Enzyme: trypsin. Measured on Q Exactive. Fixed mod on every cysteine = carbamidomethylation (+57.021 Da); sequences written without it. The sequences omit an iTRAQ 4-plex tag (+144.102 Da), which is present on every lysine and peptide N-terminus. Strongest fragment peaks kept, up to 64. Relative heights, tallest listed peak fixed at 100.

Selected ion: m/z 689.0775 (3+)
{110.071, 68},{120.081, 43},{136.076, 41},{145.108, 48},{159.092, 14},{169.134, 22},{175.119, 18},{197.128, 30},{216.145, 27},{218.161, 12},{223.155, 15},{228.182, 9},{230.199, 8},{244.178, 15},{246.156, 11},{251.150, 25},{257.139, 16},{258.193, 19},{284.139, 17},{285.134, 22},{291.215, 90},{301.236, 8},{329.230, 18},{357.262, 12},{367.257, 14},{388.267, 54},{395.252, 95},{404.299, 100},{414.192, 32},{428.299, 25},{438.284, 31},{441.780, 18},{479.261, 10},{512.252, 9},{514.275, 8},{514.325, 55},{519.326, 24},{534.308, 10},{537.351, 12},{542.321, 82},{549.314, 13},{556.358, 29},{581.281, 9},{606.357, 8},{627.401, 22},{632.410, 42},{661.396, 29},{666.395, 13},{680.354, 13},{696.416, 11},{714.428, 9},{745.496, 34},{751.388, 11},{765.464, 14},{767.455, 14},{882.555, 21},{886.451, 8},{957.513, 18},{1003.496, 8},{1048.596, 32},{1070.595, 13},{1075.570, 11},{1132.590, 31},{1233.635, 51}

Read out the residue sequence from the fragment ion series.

From precursor m/z 689.0775 and charge 3+, the neutral mass comes to 2064.211 Da.

y series, C-terminal end first, starting from the mass of water plus a proton (19.018):
y1 291.215: +272.197 = K(+144.10)
y2 404.299: +113.084 = L/I
y3 519.326: +115.027 = D
y4 632.410: +113.084 = L/I
y5 745.496: +113.086 = L/I
y6 882.555: +137.059 = H
MH+ - last y ion: 1182.66 = residues not identified by this step

b ladder as read from the N-terminus, with a proton (1.007) as the base:
b1 244.178: +243.171 = V with the terminal +144.10
b2 357.262: +113.084 = L/I
b3 428.299: +71.037 = A
b4 556.358: +128.059 = Q
b5 627.401: +71.043 = A
b6 714.428: +87.027 = S
b ion 957.513: +243.085 = tentatively D + Q, or E + N, or G + W, order unknown
b ion 1070.595: +113.082 = L/I

Joining the ladders at b 1070.595 and y 882.555: 113.08 = L/I

Putting the steps together: VLAQAS(243.085 Da)LLHLLDLK. This is not a full sequence. Leu and Ile weigh the same, so both are written L.

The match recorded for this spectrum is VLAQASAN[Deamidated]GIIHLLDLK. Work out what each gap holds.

AN[Deamidated]G accounts for the 243.085 gap (calc. 243.086).
Calculated mass 2064.219 Da; observed 2064.211 Da.

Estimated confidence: probable, 95%
Ion assignments: immonium H at 110.071, tag ion at 145.108, b1 at 244.178, y1 at 291.215, b2 at 357.262, y2 at 404.299, b3 at 428.299, y6^2+ at 441.780, HLLD internal at 479.261, y3 at 519.326, b4 at 556.358, b5 at 627.401, y4 at 632.410, b6-H2O at 696.416, b6 at 714.428, y5 at 745.496, b7-H2O at 767.455, y6 at 882.555, b9 at 957.513, b10 at 1070.595